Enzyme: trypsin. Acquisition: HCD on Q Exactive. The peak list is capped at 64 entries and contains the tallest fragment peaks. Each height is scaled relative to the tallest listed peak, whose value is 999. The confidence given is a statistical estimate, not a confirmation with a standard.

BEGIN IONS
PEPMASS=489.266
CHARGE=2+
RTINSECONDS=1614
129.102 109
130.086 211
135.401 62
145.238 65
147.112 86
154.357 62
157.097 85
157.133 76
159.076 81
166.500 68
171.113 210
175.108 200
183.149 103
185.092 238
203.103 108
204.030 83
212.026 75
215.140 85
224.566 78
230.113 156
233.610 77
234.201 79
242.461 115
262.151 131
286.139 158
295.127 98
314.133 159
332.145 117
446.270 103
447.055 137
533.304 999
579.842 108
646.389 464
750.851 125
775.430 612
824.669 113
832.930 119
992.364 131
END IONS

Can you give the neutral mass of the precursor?
(m/z − 1.00728) × 2 = 976.517 Da.

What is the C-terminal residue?
R (arginine).

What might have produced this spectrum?
TTEISAISR (0.99)

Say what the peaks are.
  159.076 internal-SA
  175.108 a2
  185.092 b2-H2O
  203.103 b2
  262.151 y2
  314.133 b3-H2O
  332.145 b3
  446.270 y4
  533.304 y5
  646.389 y6
  775.430 y7

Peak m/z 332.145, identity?
Peak m/z 332.145 -> b3: the first 3 residues (TTE), charge 1+.

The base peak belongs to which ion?
Ion y5 is the peak at m/z 533.304: the last 5 residues (SAISR), charge 1+.

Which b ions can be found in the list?
b2 and b3.